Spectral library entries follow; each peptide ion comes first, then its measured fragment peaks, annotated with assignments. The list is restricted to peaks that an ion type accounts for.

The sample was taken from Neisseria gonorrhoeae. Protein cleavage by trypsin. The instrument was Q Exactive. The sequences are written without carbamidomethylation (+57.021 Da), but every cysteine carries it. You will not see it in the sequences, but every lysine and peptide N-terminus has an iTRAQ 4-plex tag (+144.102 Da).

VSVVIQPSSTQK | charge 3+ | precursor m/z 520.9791
145.109 13 intact tag
157.097 4 int PS-CO
167.082 2 int PS-H2O
185.092 3 int PS
216.183 4 a1
242.150 2 int IQ
244.178 8 b1
291.215 31 y1
313.200 5 b2-H2O
331.210 20 b2
396.223 4 y6²⁺
402.246 12 y2-NH3
402.284 19 a3
412.268 22 b3-H2O
419.273 9 y2
430.279 93 b3
501.354 10 a4
529.348 100 b4
589.342 3 y4-H2O
607.353 24 y4
614.436 2 a5
642.431 15 b5
676.370 4 y5-H2O
694.386 27 y5
770.491 3 b6
773.431 6 y6-H2O
791.439 51 y6
901.485 4 y7-H2O
902.473 4 y7-NH3
Estimated probability: 0.99

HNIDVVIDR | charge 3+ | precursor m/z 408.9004
110.072 66 Imm-H
112.088 8 Imm-R-NH3
145.109 63 intact tag
158.092 19 y1-NH3
175.119 99 y1
198.609 14 b2²⁺
273.118 31 y2-NH3
282.169 28 b1
290.146 19 y2
292.178 12 y5-H2O²⁺
386.205 11 y3-NH3
396.211 59 b2
403.230 77 y3
481.300 55 a3
502.299 76 y4
509.296 14 b3
601.366 32 y5
624.321 100 b4
716.391 21 y6
Estimated probability: 0.99

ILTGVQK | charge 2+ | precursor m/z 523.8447
129.102 2 int GV-CO
145.109 80 intact tag
157.097 2 int GV
228.134 2 int VQ
230.199 28 a1
254.149 7 int LTG-H2O
258.194 35 b1
272.161 3 int LTG
285.156 3 int GVQ
291.215 70 y1
371.230 5 int LTGV
371.278 12 b2
401.264 21 y2-H2O
402.247 57 y2-NH3
419.274 44 y2
454.317 12 b3-H2O
511.338 6 b4-H2O
518.343 21 y3
529.349 21 b4
558.335 4 y4-NH3
575.364 66 y4
600.421 4 a5
628.416 9 b5
658.403 5 y5-H2O
659.387 5 y5-NH3
676.412 98 y5
756.474 2 b6
771.491 8 y6-H2O
772.477 5 y6-NH3
789.495 100 y6
1046.684 98 parent
Estimated probability: 0.99

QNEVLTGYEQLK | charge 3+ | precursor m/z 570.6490
136.076 57 Imm-Y
145.109 21 intact tag
265.118 4 int YE-CO
273.168 12 b1
291.215 82 y1
293.113 4 int YE
387.211 13 b2
404.299 49 y2
488.259 20 a3
514.346 10 y3-H2O
515.331 32 y3-NH3
516.254 100 b3
532.358 12 y3
587.328 13 a4
597.317 4 b4-H2O
615.321 90 b4
643.390 17 y4-H2O
661.400 20 y4
728.406 28 b5
811.445 15 b6-H2O
824.466 7 y5
829.455 4 b6
868.464 16 b7-H2O
881.487 12 y6
886.472 12 b7
982.528 5 y7
Estimated probability: 0.99

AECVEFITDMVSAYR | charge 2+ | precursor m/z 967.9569
120.081 43 Imm-F
136.076 24 Imm-Y
145.109 61 intact tag
158.093 18 y1-NH3
175.119 61 y1
188.152 37 a1
216.147 44 b1
345.189 28 b2
477.225 29 a3
505.221 76 b3
576.295 21 a4
604.285 28 b4
726.363 93 y6
733.326 93 b5
880.396 48 b6
942.432 51 y8
958.968 22 parent-H2O²⁺
1055.528 43 y9
1202.597 60 y10
1331.639 100 y11
1430.715 46 y12
1590.734 27 y13
Estimated probability: 0.99